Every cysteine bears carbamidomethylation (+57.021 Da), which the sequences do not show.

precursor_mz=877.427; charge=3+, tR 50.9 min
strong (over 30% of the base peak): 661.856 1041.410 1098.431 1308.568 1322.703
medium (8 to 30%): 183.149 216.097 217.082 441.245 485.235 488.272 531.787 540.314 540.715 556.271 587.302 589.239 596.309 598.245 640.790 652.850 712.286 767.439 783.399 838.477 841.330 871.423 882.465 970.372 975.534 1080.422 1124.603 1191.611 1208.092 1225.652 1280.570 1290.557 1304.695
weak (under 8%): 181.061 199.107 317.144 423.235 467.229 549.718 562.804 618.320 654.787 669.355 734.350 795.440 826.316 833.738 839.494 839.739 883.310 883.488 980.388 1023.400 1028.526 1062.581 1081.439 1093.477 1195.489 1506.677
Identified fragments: 485.235: y4, 556.271: y5, 669.355: y6, 783.399: y7, 882.465: y8, 1124.603: y9, 562.804: y9(2+), 1225.652: y10, 1322.703: y11, 661.856: y11(2+), 795.440: y14(2+), 1028.526: y18(2+), 1208.092: y21(2+), 216.097: b2, 317.144: b3, 712.286: b6, 841.330: b7, 970.372: b8, 1041.410: b9, 1098.431: b10, 549.718: b10(2+), 1195.489: b11, 598.245: b11(2+), 1308.568: b12, 654.787: b12(2+), 1506.677: b14, 1304.695: y11-H2O, 652.850: y11-H2O(2+), 1023.400: b9-H2O, 1080.422: b10-H2O, 540.715: b10-H2O(2+), 589.239: b11-H2O(2+), 1290.557: b12-H2O, 1280.570: a12, 871.423: precursor-H2O(3+), 199.107: PT internal, 217.082: SE internal, 423.235: PTK(gg)-H2O internal, 441.245: PTK(gg) internal, 540.314: PTK(gg)V internal, 767.439: PTK(gg)VNL internal
Putative peptide: SQTEEHEEAGPLPTK(gg)VNLAHSEI
ID confidence: 0.99
PTMs: a diglycine remnant of ubiquitin on K15; Formula: C111H176N32O42; Intensity explained: 82%; Backbone bonds with an ion: 17 of 22; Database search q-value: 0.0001; From protein: Transmembrane protein 59 (Tmem59, Q9QY73); Residues: 301-323; Protein's organism: Mus musculus; Measured neutral mass: 2629.259 Da

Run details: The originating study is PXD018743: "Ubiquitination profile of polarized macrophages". Material from Mus musculus was analysed. Sample details: material: macrophages; treatment: interleukin-4; extract: K-ε-GG ubiquitin remnant peptide enrichment. Digestion was done with trypsin. Instrument used: Q Exactive. Fragmentation used: HCD.